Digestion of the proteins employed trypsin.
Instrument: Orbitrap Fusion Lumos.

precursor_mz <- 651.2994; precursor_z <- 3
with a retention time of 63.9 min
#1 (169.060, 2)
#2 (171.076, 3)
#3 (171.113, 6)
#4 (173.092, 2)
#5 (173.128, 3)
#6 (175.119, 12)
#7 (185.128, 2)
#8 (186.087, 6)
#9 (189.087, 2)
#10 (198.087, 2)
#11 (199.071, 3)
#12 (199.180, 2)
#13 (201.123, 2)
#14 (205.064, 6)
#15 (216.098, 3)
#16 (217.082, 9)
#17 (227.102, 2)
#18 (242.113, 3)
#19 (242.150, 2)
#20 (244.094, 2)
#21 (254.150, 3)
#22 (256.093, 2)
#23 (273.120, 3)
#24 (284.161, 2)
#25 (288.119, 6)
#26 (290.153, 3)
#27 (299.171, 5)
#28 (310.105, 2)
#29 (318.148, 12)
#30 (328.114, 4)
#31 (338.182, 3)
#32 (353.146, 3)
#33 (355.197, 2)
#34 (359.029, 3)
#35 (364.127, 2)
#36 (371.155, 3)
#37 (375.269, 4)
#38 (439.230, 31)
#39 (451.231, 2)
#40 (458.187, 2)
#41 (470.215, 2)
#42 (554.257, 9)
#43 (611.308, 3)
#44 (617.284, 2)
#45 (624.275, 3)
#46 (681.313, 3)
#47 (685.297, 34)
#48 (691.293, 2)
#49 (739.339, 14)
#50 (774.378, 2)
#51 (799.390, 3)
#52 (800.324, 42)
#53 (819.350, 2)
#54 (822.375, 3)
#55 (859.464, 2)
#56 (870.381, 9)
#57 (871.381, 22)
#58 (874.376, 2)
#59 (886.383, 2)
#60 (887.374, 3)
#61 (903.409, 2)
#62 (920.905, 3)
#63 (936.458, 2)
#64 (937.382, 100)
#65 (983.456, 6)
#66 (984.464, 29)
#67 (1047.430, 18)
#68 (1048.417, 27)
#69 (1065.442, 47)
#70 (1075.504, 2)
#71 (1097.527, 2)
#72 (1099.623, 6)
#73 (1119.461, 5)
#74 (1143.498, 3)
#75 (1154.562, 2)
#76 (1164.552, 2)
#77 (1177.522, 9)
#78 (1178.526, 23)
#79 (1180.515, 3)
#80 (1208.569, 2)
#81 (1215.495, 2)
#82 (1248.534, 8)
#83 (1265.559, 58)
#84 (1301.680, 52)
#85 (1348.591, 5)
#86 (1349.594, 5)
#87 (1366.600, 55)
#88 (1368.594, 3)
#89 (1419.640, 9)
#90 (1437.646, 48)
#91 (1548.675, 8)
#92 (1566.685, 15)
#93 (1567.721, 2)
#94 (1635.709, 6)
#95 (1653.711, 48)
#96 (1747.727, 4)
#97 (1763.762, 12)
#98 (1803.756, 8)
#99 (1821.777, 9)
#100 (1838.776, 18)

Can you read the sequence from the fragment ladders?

The neutral mass is 1950.876 Da for the 3+ precursor at m/z 651.2994.

y ions in order from the C-terminus, measured from water plus a proton (19.018):
y1 175.119: +156.101 = R
y2 338.182: +163.063 = Y
y3 439.230: +101.048 = T
y4 554.257: +115.027 = D
y5 685.297: +131.040 = M
y6 800.324: +115.027 = D
y7 937.382: +137.058 = H
y8 1065.442: +128.060 = Q
y9 1178.526: +113.084 = L/I
y10 1265.559: +87.033 = S
y11 1366.600: +101.041 = T
y12 1437.646: +71.046 = A
y13 1566.685: +129.039 = E
y14 1653.711: +87.026 = S
Final y -> MH+: 298.17 = residues left unassigned

b series, reading in from the N-terminus, initial value a proton (1.007):
b2 171.113: +170.106 = a gap (could be A + V, or G + L/I, in either order)
b3 299.171: +128.058 = Q

Reading, N- to C-terminus: <170.106>QSEATSLQHDMDTYR (unresolved stretches are given as masses). Mass does not tell L from I, so L stands for either.

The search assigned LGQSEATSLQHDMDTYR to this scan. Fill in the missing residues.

Gap 170.106 -> LG (170.106)
Whole peptide: calculated 1950.874 Da, measured 1950.876.

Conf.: 99%
Peak assignments: 171.08: int. TS-18, 171.11: b2, 173.09: int. AT, 173.13: int. SL-28, 175.12: y1, 186.09: int. GQ, 189.09: int. TS, 198.09: int. QS-18, 199.07: int. SE-18, 201.12: int. SL, 216.10: int. QS, 217.08: int. SE, 242.15: int. LQ, 273.12: int. GQS, 288.12: int. SEA, 299.17: b3, 338.18: y2, 439.23: y3, 554.26: y4, 624.28: y10-18(2+), 685.30: y5, 800.32: y6, 937.38: y7, 1047.43: y8-18, 1048.42: y8-17, 1065.44: y8, 1178.53: y9, 1248.53: y10-17, 1265.56: y10, 1348.59: y11-18, 1349.59: y11-18 iso1, 1366.60: y11, 1419.64: y12-18, 1437.65: y12, 1548.68: y13-18, 1566.69: y13, 1635.71: y14-18, 1653.71: y14, 1763.76: y15-18, 1821.78: y16-17
Likely co-fragmented peptide: M[+15.9949]GLLMSNEYAR, charge 2, m/z 650.81; its peaks: 205.06: b2, 318.15: b3, 739.34: y6, 870.38: y7, 983.46: y8